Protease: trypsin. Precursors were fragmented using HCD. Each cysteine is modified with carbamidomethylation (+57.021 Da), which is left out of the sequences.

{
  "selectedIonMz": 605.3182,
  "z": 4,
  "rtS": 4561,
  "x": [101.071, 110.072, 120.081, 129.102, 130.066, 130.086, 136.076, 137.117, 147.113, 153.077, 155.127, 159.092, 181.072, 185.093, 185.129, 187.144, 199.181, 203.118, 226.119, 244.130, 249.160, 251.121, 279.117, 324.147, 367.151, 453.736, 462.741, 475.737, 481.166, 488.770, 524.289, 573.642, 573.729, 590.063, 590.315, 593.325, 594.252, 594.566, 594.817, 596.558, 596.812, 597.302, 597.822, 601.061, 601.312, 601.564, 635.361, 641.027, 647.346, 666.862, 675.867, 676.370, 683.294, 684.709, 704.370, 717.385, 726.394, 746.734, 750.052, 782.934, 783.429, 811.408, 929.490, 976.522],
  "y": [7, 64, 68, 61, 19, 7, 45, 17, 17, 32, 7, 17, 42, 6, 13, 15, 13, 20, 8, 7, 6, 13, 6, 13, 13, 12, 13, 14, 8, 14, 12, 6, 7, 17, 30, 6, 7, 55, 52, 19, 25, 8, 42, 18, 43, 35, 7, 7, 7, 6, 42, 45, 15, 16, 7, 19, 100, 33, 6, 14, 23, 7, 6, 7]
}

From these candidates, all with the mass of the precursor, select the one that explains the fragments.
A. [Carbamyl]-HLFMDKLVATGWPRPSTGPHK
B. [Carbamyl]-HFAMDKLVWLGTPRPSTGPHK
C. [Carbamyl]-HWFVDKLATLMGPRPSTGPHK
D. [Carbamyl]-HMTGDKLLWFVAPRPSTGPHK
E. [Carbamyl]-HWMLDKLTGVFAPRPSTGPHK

E - [Carbamyl]-HWMLDKLTGVFAPRPSTGPHK.

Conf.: 0.99
Annotated peaks:
110.072: imm H
120.081: imm F
129.102: y1-18
130.086: y1-17
147.113: y1
153.077: a1
159.092: imm W
181.072: b1
185.093: int. PS
244.130: int. DK
367.151: b2
488.770: y9^2+
524.289: y10^2+
597.822: y11^2+
601.061: prec-17^4+
601.312: prec-17^4+ M+1
601.564: prec-17^4+ M+2
641.027: y18^3+
666.862: y13-18^2+
675.867: y13^2+
676.370: y13^2+ M+1
684.709: y19^3+
717.385: y14-18^2+
726.394: y14^2+
746.734: y20^3+
782.934: y15^2+
783.429: y15^2+ M+1